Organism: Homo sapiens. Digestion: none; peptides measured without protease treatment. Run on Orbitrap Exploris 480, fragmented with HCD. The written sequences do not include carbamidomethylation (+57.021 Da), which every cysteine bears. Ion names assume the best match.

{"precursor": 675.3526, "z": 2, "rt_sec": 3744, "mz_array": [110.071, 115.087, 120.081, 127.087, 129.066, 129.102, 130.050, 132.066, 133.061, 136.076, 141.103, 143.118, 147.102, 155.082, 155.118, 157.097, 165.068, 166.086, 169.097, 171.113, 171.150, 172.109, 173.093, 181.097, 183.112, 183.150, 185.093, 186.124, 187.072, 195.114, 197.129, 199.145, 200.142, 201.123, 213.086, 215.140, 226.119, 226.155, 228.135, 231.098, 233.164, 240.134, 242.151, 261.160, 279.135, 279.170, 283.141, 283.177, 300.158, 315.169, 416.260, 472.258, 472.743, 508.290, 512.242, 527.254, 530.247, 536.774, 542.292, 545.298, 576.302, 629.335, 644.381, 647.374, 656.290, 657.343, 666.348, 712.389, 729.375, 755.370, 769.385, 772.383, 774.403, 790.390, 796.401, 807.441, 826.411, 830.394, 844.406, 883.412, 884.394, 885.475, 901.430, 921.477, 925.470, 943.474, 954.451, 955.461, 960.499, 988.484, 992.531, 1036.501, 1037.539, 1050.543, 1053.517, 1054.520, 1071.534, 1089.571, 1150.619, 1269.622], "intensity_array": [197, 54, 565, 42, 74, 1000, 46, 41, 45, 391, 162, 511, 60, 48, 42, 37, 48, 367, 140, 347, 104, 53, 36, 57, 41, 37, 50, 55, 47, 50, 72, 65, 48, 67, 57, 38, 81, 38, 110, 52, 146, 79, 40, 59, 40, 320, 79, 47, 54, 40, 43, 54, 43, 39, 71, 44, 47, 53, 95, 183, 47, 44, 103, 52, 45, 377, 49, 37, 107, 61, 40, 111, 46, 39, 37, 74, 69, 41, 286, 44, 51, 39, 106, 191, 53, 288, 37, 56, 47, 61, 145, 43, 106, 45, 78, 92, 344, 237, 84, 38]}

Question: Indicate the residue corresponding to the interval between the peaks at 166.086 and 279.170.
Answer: Here the gap is 113.084, a match for leucine or isoleucine (L/I) with its residue mass of 113.084.

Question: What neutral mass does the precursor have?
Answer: Result 1348.691 Da; calc: (m/z − 1.00728) × 2.

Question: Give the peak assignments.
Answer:
| m/z | ion |
|---|---|
| 166.09 | y1 |
| 279.17 | y2 |
| 1050.54 | y9 |
| 171.11 | b2 |
| 300.16 | b3 |
| 530.25 | b5 |
| 729.38 | b7 |
| 844.41 | b8 |
| 943.47 | b9 |
| 1071.53 | b10 |
| 261.16 | y2-H2O |
| 925.47 | b9-H2O |
| 1053.52 | b10-H2O |
| 143.12 | a2 |
| 666.35 | precursor-H2O++ |
| 315.17 | KAD internal |
| 120.08 | immonium F |
| 1054.52 | b10-H2O isotope |

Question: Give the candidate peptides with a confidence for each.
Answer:
1) GLETEKADVQLF (confidence 0.99)

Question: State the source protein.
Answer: Caveolin-2 (CAV2, P51636), residues 2 to 13.